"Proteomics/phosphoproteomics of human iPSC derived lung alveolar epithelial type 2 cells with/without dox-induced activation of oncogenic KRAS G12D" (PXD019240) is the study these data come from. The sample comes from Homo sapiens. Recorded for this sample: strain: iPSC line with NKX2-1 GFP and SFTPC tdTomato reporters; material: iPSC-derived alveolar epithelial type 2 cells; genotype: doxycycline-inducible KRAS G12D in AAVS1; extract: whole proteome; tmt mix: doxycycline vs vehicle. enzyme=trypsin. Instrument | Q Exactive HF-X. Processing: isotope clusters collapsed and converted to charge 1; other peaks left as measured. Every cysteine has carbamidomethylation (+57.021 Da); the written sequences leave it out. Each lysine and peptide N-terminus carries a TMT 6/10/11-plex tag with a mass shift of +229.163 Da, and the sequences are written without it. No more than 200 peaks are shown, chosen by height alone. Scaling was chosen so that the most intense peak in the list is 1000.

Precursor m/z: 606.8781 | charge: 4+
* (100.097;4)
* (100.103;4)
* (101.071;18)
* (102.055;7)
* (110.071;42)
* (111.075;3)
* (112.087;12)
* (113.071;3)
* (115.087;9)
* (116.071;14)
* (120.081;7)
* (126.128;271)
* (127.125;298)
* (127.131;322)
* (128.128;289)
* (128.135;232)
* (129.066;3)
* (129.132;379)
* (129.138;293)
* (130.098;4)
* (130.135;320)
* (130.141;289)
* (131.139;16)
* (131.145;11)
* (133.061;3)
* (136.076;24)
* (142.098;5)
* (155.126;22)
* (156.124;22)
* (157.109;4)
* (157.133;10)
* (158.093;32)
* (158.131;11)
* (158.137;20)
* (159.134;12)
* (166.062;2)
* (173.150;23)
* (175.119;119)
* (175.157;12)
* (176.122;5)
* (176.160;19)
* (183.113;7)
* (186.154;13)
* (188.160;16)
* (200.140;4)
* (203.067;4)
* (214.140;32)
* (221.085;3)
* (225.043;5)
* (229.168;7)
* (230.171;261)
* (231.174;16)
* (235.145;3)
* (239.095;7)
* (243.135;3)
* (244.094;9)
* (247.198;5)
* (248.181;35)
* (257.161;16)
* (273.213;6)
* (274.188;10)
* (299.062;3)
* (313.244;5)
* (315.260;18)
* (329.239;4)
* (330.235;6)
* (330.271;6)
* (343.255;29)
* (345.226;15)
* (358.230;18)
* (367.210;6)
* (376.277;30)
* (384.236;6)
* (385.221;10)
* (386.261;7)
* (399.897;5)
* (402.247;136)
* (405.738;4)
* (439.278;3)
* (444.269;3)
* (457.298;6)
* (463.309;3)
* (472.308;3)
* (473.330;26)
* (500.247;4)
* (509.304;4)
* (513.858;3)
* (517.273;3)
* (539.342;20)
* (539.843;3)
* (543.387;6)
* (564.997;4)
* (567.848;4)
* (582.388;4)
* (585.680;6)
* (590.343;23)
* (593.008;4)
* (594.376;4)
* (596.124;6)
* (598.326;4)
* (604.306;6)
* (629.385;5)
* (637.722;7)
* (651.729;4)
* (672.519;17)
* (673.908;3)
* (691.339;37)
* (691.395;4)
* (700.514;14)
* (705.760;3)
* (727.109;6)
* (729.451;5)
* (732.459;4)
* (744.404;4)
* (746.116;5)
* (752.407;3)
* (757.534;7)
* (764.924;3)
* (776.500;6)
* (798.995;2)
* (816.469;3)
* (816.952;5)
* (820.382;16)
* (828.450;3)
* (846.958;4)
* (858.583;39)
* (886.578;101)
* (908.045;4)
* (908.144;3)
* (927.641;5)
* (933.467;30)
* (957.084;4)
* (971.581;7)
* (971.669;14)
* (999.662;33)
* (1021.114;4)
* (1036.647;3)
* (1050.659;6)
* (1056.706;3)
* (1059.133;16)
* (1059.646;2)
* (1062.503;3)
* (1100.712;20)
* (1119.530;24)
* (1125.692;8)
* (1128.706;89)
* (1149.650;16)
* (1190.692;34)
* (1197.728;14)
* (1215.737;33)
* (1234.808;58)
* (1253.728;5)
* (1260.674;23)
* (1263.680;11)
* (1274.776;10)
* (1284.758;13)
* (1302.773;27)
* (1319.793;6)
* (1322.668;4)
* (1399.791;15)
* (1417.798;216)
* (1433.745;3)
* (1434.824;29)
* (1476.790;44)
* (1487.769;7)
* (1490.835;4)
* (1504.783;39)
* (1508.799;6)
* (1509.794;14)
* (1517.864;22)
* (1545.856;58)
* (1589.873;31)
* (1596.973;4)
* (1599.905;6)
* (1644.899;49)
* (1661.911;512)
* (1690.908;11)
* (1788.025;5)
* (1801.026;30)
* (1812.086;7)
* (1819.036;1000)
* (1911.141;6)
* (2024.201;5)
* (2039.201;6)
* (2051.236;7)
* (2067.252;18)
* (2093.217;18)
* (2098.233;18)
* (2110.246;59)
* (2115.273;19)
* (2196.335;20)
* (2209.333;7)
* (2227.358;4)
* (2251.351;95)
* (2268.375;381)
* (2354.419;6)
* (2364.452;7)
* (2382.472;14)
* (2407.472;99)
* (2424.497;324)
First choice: QVFNKDKTFRPK (0.90)
Bond coverage: 7 of 11; Measured neutral mass: 2423.483 Da
Peak identities: imm(Q) 101.071, imm(R-17) 112.087, imm(F) 120.081, reporter ion 126.128, reporter ion 127.125, reporter ion 127.131, reporter ion 128.128, reporter ion 128.135, reporter ion 129.132, reporter ion 129.138, reporter ion 130.135, reporter ion 130.141, reporter ion 131.139, reporter ion 131.145, intact tag 230.171, intact tag 13C 231.174, a1 330.235, b1 358.230, y1 376.277, y5^2+ 439.278, b2 457.298, y2 473.330, y4 776.500, b6 1190.692, y6 1234.808, precursor 2424.497